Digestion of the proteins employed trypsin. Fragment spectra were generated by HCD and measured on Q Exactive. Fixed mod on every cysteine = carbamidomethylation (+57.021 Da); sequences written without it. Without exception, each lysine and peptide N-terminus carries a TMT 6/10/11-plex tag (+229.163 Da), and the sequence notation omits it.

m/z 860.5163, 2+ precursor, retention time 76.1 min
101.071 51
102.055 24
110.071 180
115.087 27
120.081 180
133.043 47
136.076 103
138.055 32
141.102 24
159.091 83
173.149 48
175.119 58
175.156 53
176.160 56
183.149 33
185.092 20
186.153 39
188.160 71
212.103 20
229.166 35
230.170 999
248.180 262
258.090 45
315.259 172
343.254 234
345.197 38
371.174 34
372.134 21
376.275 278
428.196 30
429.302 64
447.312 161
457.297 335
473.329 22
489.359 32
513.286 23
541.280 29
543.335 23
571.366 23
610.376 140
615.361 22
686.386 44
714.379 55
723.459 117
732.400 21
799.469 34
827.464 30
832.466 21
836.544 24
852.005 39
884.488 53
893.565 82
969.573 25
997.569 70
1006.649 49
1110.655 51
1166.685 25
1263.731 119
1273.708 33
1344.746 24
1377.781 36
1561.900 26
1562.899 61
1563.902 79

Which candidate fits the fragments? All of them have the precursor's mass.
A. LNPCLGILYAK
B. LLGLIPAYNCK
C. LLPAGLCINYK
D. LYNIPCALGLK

(A)
Per candidate, the matched b and y ions number 19 for A, 4 for B, 4 for C and 5 for D.

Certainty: 0.99
Peaks accounted for:
ion	m/z
imm. C(cam)	133.043
imm. Y	136.076
internal-NP	212.103
intact tag	230.170
internal-PC	258.090
a1	315.259
b1	343.254
internal-PCL	371.174
internal-NPC	372.134
y1	376.275
internal-PCLG	428.196
a2	429.302
y2	447.312
b2	457.297
internal-PCLGI	541.280
y3	610.376
a4	686.386
b4	714.379
y4	723.459
a5	799.469
b5	827.464
y5	836.544
prec-NH3++	852.005
b6	884.488
y6	893.565
a7	969.573
b7	997.569
y7	1006.649
b8	1110.655
y8	1166.685
y9	1263.731
b9	1273.708
b10	1344.746
y10	1377.781